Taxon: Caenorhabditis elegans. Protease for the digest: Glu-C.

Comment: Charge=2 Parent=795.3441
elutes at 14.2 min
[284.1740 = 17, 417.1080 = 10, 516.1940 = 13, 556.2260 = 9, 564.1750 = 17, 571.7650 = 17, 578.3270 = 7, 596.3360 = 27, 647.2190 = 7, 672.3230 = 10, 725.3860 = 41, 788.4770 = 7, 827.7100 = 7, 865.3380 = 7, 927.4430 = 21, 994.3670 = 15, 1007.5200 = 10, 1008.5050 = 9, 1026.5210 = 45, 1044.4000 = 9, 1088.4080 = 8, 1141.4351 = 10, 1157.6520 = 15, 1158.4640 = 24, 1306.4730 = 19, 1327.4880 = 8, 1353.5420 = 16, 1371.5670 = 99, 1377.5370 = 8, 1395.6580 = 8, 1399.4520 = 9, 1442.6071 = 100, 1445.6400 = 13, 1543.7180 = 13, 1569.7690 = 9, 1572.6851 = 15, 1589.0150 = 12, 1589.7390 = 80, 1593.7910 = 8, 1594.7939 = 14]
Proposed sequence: IVAPSQEN(+0.98)SVDDDAE
ID confidence: high
Elemental formula: C64H100N16O31
Calculated mass: 1588.6740 Da
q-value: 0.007
Source protein: SRF-dependent transcription regulation-associated protein (C03H5.3, O16657)
Neutral mass: 1588.674 Da
Residues the ladder does not order: I1-V2, P4-Q6, N8-S9
Fragment annotation: y5 = 564.1750; y9 = 994.3670; y12 = 1306.4730; y13 = 1377.5370; b6 = 596.3360; b7 = 725.3860; b9 = 927.4430; b10 = 1026.5210; b13 = 1371.5670; b14 = 1442.6071; b6-H2O = 578.3270; b10-H2O = 1008.5050